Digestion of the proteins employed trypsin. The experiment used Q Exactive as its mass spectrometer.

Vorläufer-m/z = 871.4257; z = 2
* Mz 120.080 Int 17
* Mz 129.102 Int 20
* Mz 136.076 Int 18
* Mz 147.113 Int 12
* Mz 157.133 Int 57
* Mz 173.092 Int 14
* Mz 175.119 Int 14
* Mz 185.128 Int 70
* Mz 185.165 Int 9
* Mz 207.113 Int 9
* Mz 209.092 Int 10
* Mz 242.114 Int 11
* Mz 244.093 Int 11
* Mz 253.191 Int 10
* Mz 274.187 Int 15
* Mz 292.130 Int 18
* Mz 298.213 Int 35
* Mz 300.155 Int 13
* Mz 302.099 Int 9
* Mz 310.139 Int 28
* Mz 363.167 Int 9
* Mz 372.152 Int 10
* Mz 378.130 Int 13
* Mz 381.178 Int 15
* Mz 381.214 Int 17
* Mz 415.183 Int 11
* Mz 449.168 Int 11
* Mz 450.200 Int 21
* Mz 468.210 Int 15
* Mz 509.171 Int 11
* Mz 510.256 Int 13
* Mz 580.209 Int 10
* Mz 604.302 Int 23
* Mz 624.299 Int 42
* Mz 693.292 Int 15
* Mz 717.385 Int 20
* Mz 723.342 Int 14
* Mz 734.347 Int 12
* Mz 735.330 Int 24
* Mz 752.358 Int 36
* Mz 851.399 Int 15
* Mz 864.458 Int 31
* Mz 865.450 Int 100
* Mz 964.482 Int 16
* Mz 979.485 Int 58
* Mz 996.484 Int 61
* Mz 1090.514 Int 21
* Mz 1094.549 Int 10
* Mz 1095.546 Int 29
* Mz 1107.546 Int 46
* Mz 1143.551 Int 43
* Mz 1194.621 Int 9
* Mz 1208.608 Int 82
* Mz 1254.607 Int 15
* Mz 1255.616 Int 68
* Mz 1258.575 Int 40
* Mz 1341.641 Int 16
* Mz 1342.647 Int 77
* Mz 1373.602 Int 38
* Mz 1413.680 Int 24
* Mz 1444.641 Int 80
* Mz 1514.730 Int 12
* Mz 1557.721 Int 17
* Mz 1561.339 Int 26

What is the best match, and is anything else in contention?
1. ALIADDFMLQNEYAK (0.99)

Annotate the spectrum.
120.080  immonium F
129.102  y1-18
136.076  immonium Y
147.113  y1
157.133  a2
185.128  b2
244.093  int NE
298.213  b3
300.155  int IAD
302.099  int ADD
372.152  int QNE
378.130  int DDF
381.214  y3
415.183  int IADD
449.168  int ADDF
509.171  int DDFM
510.256  y4
624.299  y5
734.347  y6-18
735.330  y6-17
752.358  y6
996.484  y8
1143.551  y9
1258.575  y10
1373.602  y11
1444.641  y12
1557.721  y13

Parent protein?
Uronate isomerase (uxaC, A0A0B7H3E9, Treponema phagedenis), residues 2 to 16.

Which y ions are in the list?
y1, y3, y4, y5, y6, y8, y9, y10, y11, y12 and y13.

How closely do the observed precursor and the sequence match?
The error is -1.4 ppm relative to the theoretical m/z of 871.4269.

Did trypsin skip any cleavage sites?
Missed sites: 0.